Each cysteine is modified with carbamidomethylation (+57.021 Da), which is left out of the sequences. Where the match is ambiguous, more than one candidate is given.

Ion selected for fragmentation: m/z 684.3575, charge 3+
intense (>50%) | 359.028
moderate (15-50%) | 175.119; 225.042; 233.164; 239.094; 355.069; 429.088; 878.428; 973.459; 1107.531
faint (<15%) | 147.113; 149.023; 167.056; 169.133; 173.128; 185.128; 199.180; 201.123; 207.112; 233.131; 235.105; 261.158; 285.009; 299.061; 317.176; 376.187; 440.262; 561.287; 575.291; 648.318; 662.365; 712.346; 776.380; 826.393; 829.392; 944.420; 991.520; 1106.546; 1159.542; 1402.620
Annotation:
y1	147.113
b2	185.128
y3-H2O	317.176
y5	561.287
y6	648.318
ID: LALVTGGEIVSTFDSPETSK (about even)
Measured neutral mass: 2050.051 Da
Probable second peptide in the scan: FSLSNVENWFNHSQNAR/3 at m/z 683.99, with y1 175.119, y5 575.291, y6 712.346, y7 826.393, y8 973.459, y9 1159.542, y11 1402.620

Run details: The specimen is from Schistosoma mansoni. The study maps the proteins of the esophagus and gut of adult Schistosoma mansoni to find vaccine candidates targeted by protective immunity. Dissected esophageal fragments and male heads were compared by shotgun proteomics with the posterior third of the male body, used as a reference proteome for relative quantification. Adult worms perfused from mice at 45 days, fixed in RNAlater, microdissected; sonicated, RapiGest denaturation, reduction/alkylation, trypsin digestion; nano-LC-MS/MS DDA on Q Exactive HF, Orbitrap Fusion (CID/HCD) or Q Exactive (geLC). Recorded for this sample: material: male head; time: adult, 45 days after mouse infection; sex: male. enzyme=trypsin.